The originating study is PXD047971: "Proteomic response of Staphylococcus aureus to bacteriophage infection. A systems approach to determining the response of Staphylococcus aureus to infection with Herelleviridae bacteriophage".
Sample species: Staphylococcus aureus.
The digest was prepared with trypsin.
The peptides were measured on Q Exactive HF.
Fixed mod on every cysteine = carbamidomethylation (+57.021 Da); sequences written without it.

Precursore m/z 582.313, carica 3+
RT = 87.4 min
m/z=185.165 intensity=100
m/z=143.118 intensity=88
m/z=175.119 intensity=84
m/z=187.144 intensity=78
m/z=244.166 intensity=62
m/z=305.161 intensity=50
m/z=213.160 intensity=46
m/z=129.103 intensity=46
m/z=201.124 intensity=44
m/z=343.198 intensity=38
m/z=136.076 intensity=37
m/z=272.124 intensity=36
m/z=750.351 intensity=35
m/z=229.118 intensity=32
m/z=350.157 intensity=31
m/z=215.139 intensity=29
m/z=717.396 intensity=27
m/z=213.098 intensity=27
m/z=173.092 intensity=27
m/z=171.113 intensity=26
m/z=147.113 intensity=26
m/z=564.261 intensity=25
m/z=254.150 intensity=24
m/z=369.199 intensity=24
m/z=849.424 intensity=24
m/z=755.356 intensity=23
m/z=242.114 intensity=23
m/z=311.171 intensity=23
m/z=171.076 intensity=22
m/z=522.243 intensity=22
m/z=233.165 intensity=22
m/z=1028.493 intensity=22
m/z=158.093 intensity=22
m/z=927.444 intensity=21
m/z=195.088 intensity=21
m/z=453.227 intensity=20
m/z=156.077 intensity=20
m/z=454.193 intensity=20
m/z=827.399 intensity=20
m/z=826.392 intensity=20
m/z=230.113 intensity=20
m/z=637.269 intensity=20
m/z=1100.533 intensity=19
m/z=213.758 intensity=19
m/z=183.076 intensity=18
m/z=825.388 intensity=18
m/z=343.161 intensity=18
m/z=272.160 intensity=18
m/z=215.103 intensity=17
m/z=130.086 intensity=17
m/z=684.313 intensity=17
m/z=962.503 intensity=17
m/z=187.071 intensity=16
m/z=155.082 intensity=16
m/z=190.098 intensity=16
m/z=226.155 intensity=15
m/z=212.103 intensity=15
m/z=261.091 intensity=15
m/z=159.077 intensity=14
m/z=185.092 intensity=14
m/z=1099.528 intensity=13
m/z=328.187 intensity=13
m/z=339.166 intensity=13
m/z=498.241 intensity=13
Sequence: LVEAGVDVLVIDTAHGH - almost certain
Elemental formula: C77H125N21O25; Explained intensity: 20%; Bond coverage: 9 of 16; Neutral mass: 1743.917 Da; Specificity: one end was not made by the enzyme; Order not shown by the fragments: L1-V2, E3-V8, T13-A14
Peak identities:
m/z=185.165 intensity=100 label=a2
m/z=143.118 intensity=88 label=n/a
m/z=175.119 intensity=84 label=n/a
m/z=187.144 intensity=78 label=n/a
m/z=244.166 intensity=62 label=n/a
m/z=305.161 intensity=50 label=n/a
m/z=213.160 intensity=46 label=b2
m/z=129.103 intensity=46 label=n/a
m/z=201.124 intensity=44 label=n/a
m/z=343.198 intensity=38 label=n/a
m/z=136.076 intensity=37 label=n/a
m/z=272.124 intensity=36 label=n/a
m/z=750.351 intensity=35 label=y7
m/z=229.118 intensity=32 label=n/a
m/z=350.157 intensity=31 label=y3
m/z=215.139 intensity=29 label=n/a
m/z=717.396 intensity=27 label=n/a
m/z=213.098 intensity=27 label=y2
m/z=173.092 intensity=27 label=n/a
m/z=171.113 intensity=26 label=n/a
m/z=147.113 intensity=26 label=n/a
m/z=564.261 intensity=25 label=n/a
m/z=254.150 intensity=24 label=n/a
m/z=369.199 intensity=24 label=n/a
m/z=849.424 intensity=24 label=y8
m/z=755.356 intensity=23 label=n/a
m/z=242.114 intensity=23 label=n/a
m/z=311.171 intensity=23 label=n/a
m/z=171.076 intensity=22 label=n/a
m/z=522.243 intensity=22 label=y5
m/z=233.165 intensity=22 label=n/a
m/z=1028.493 intensity=22 label=n/a
m/z=158.093 intensity=22 label=n/a
m/z=927.444 intensity=21 label=n/a
m/z=195.088 intensity=21 label=y2-H2O
m/z=453.227 intensity=20 label=n/a
m/z=156.077 intensity=20 label=y1
m/z=454.193 intensity=20 label=n/a
m/z=827.399 intensity=20 label=n/a
m/z=826.392 intensity=20 label=n/a
m/z=230.113 intensity=20 label=n/a
m/z=637.269 intensity=20 label=y6
m/z=1100.533 intensity=19 label=n/a
m/z=213.758 intensity=19 label=n/a
m/z=183.076 intensity=18 label=n/a
m/z=825.388 intensity=18 label=n/a
m/z=343.161 intensity=18 label=n/a
m/z=272.160 intensity=18 label=n/a
m/z=215.103 intensity=17 label=n/a
m/z=130.086 intensity=17 label=n/a
m/z=684.313 intensity=17 label=n/a
m/z=962.503 intensity=17 label=y9
m/z=187.071 intensity=16 label=n/a
m/z=155.082 intensity=16 label=n/a
m/z=190.098 intensity=16 label=n/a
m/z=226.155 intensity=15 label=n/a
m/z=212.103 intensity=15 label=n/a
m/z=261.091 intensity=15 label=n/a
m/z=159.077 intensity=14 label=n/a
m/z=185.092 intensity=14 label=n/a
m/z=1099.528 intensity=13 label=n/a
m/z=328.187 intensity=13 label=n/a
m/z=339.166 intensity=13 label=n/a
m/z=498.241 intensity=13 label=n/a